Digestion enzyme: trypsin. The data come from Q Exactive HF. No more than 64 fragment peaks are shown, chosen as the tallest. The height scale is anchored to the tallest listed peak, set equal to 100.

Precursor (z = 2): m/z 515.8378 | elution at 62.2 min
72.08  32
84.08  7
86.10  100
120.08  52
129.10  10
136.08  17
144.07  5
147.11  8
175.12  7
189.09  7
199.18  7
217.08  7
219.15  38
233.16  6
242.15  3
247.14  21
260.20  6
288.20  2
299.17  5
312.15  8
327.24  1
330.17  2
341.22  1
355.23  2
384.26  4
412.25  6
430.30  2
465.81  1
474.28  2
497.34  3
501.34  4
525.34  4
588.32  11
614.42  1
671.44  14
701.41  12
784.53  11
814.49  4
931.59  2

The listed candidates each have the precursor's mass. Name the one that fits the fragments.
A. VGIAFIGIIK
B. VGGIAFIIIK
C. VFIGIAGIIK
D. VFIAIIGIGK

C; VFIGIAGIIK. Matched b and y fragment ions: 5 for A, 3 for B, 9 for C and 5 for D.

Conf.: 99%
Peak assignments:
72.08 immonium V
84.08 immonium K-17
86.10 immonium L/I
120.08 immonium F
129.10 y1-18
147.11 y1
219.15 a2
242.15 int GIA
247.14 b2
260.20 y2
299.17 int GIAG
355.23 int IGIA
430.30 y4
501.34 y5
614.42 y6
671.44 y7
784.53 y8
931.59 y9